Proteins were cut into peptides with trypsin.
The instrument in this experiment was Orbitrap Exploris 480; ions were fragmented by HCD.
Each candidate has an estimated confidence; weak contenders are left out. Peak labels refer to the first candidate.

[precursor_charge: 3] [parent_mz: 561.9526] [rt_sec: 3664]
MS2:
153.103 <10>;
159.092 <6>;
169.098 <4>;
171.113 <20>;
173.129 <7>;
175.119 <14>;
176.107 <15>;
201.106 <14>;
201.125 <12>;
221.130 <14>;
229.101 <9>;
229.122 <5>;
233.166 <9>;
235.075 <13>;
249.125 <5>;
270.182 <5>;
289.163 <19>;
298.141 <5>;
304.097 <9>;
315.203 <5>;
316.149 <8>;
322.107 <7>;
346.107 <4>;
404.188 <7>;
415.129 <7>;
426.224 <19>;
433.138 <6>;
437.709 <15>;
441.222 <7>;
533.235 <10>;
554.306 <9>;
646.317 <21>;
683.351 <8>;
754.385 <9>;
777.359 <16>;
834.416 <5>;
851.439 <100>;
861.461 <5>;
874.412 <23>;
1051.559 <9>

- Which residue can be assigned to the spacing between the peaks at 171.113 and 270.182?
  gap=99.069; residue=valine (V); residue mass=99.068

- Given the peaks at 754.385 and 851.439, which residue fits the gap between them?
  The gap equals 97.054 and corresponds to proline (P), which has a residue mass of 97.053.

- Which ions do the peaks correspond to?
  153.103: b2-H2O
169.098: internal PA
171.113: b2
173.129: internal SI-CO
175.119: y1
201.125: internal SI
235.075: internal SM(ox)
270.182: b3
298.141: internal PAE
304.097: internal SM(ox)S-H2O
316.149: internal VES
322.107: internal SM(ox)S
426.224: y7²⁺
441.222: y3
554.306: y4
683.351: y5
754.385: y6
834.416: y7-NH3
851.439: y7
1051.559: y9

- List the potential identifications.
  #1 GIVESM(ox)SIPAEIHER, probability 0.99

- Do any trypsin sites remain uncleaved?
  None were missed.

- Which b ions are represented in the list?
  b2 and b3.